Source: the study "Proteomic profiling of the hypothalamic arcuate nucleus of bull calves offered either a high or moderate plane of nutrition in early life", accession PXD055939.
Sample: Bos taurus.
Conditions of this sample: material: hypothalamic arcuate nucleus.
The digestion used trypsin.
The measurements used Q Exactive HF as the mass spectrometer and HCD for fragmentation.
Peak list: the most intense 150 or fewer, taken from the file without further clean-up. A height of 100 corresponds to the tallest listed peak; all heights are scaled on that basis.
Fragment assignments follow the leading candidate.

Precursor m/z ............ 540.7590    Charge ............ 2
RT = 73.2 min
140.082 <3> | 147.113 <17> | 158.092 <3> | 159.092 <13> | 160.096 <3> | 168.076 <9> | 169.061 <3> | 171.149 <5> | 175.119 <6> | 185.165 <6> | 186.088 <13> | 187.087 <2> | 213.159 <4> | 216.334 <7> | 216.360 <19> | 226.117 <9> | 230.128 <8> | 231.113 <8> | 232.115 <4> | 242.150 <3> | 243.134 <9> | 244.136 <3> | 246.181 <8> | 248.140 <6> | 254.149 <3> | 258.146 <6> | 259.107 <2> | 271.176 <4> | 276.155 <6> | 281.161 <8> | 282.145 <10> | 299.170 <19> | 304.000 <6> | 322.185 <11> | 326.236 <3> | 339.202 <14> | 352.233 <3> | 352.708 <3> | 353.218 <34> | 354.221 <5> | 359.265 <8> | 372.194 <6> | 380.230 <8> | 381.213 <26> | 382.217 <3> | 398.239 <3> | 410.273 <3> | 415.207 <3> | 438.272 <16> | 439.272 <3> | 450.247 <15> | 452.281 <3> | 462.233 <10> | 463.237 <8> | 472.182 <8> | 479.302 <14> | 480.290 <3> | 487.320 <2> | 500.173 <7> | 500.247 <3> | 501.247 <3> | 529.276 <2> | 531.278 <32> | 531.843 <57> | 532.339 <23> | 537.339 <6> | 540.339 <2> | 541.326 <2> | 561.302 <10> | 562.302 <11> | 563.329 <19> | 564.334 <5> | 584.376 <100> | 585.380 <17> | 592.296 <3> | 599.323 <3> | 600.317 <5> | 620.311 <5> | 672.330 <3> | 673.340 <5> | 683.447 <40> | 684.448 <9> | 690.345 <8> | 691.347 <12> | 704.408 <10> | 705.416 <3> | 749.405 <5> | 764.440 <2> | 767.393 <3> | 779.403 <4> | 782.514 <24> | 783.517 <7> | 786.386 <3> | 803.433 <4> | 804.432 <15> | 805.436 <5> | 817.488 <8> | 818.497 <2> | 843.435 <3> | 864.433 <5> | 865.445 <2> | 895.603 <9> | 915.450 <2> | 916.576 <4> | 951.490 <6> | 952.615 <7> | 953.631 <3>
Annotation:
ion	m/z
y1-NH3	158.092
imm W	159.092
imm W iso1	160.096
y1	175.119
y2	322.185
y3	450.247
b4-H2O	500.173
y4	563.329
y4 iso1	564.334
y5	749.405
y6	864.433
Top hit: ESDWLQFR [90%]
PTMs: none | Theoretical neutral mass: 1079.5036 Da | Precursor error: -0.1 ppm | Share of listed intensity explained: 9% | Bonds covered: 6 of 7 | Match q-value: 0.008 | Protein: Amphiphysin (AMPH, A0A3Q1MHL4) | Observed mass: 1079.503 Da | Order not shown by the fragments: E1-S2